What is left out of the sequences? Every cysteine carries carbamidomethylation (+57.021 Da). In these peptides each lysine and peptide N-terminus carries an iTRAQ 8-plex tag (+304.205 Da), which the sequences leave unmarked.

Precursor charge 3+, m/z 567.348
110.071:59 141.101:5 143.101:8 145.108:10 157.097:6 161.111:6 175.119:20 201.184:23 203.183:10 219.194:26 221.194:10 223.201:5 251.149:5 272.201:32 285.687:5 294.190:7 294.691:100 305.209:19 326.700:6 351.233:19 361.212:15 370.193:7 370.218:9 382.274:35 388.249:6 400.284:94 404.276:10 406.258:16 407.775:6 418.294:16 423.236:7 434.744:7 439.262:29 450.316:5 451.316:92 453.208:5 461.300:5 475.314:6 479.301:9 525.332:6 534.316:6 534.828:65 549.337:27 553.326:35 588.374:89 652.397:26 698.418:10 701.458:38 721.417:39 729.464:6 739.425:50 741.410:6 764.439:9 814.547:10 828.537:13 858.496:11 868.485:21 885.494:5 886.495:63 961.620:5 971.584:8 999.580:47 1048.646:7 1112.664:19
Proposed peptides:
  TFVSFLLHK - 0.99
PTMs: only the fixed ones | Matched intensity: 57% | Bonds covered: 8 of 8 | From protein: UBA domain-containing protein (PHATRDRAFT_36043, B7G082) | Protein positions: 2311-2319 | Organism: Phaeodactylum tricornutum | Neutral mass: 1699.022 Da
Fragment annotation:
y2^2 294.691
y1 451.316
y2 588.374
b5 886.495
immonium H 110.071
b4 739.425
b6 999.580
b4-18 721.417
y3 701.458
b2 553.326
b3 652.397
b5-18 868.485
y3^2 351.233
cleaved tag 305.209
b7 1112.664
b1 406.258
a5 858.496
y4 814.547
a6 971.584
y6 1048.646
a2 525.332
y4^2 407.775
y5 961.620
internal LH 251.149

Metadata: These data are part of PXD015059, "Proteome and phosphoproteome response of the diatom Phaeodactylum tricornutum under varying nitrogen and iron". Derived from Phaeodactylum tricornutum. The sample: material: cells. The digest was prepared with trypsin. Run on LTQ Orbitrap Velos.